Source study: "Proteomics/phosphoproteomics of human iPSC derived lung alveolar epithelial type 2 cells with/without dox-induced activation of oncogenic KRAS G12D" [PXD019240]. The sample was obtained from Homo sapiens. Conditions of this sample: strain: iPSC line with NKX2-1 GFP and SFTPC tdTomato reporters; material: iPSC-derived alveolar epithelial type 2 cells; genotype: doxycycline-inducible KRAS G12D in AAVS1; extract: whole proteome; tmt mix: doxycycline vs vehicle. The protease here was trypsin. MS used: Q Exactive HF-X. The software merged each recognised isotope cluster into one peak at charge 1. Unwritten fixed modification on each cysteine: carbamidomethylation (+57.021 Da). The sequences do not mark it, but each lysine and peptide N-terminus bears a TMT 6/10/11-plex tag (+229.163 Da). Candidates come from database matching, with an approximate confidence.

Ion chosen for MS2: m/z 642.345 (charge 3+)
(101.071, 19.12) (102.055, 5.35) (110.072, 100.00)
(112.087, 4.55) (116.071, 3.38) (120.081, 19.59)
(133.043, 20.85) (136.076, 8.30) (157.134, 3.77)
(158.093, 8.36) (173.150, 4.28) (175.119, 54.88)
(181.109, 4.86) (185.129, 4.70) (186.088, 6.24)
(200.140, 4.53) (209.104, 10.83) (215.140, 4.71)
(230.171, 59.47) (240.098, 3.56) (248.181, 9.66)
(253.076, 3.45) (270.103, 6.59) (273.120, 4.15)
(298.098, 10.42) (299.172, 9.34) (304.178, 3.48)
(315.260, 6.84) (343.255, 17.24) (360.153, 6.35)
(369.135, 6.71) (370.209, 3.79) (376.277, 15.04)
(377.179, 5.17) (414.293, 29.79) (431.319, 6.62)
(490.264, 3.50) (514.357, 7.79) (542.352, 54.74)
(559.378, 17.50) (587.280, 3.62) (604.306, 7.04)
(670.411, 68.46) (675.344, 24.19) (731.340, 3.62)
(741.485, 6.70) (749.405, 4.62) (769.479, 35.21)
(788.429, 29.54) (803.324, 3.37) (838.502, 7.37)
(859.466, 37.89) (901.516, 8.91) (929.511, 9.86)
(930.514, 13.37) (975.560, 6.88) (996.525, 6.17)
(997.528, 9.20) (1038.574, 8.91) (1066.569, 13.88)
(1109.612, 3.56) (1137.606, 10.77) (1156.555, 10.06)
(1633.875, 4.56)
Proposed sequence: LAQQVCHAIANISDR
Confidence: near certain
PTMs: only the fixed ones; Explained intensity: 82%; Bonds covered: 13 of 14; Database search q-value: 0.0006; Neutral mass: 1924.013 Da
Peak identities: imm. Q 101.071, imm. H 110.072, imm. R-NH3 112.087, imm. C(cam) 133.043, internal AI-CO 157.134, y_1-NH3 158.093, y_1 175.119, internal HA-CO 181.109, internal AI 185.129, internal AN 186.088, internal HA 209.104, cleaved tag 230.171, internal CH-CO 270.103, y_2-NH3 273.120, internal CH 298.098, internal IAN 299.172, a_1 315.260, b_1 343.255, y_3-NH3 360.153, internal CHA 369.135, internal AIAN 370.209, y_3 377.179, b_2 414.293, y_4 490.264, a_3 514.357, b_3 542.352, y_5-NH3 587.280, y_5 604.306, b_4 670.411, y_6 675.344, a_5 741.485, b_5 769.479, y_7 788.429, y_8 859.466, a_6 901.516, b_6 929.511, y_9 996.525, a_7 1038.574, b_7 1066.569, a_8 1109.612, b_8 1137.606, y_10 1156.555